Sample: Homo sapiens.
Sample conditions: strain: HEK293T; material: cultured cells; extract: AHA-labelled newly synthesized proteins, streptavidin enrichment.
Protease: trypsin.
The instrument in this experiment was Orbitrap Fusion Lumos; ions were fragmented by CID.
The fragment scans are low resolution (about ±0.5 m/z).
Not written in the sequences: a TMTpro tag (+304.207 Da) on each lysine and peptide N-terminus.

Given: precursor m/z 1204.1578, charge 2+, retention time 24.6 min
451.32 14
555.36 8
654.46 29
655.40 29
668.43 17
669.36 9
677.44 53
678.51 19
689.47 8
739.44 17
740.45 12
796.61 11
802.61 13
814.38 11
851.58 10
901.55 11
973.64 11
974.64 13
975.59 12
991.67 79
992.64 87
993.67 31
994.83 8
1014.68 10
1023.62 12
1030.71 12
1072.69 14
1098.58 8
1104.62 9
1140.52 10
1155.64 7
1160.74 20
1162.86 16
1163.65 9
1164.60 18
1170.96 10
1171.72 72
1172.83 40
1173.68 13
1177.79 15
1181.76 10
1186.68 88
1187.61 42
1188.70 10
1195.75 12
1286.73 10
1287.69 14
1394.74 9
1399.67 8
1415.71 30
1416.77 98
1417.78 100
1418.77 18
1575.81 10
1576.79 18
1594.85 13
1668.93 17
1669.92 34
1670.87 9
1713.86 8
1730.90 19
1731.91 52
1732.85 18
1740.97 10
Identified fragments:
451.32: y1
668.43: b3
669.36: b3+i
677.44: y3
678.51: y3+i
739.44: b4
814.38: y4
1014.68: y6
1155.64: y8-NH3
1286.73: y9
1399.67: y10
1575.81: b13-H2O
1576.79: b13-NH3
1668.93: y13
1713.86: b14-NH3
1730.90: b14
Leading candidate: SFEAPATINSASLHPEK
How sure: very likely, 90%
Modifications: only the fixed ones | Share of listed intensity explained: 17% | Bonds covered: 8 of 16 | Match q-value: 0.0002 | Protein: Serine-threonine kinase receptor-associated protein (STRAP, Q9Y3F4) | Position in protein: 219-235 | Protein's organism: Homo sapiens | Observed mass: 2406.301 Da | Residues whose order the peaks leave open: S1-E3, P5-T7, N9-A11, S12-L13, P15-E16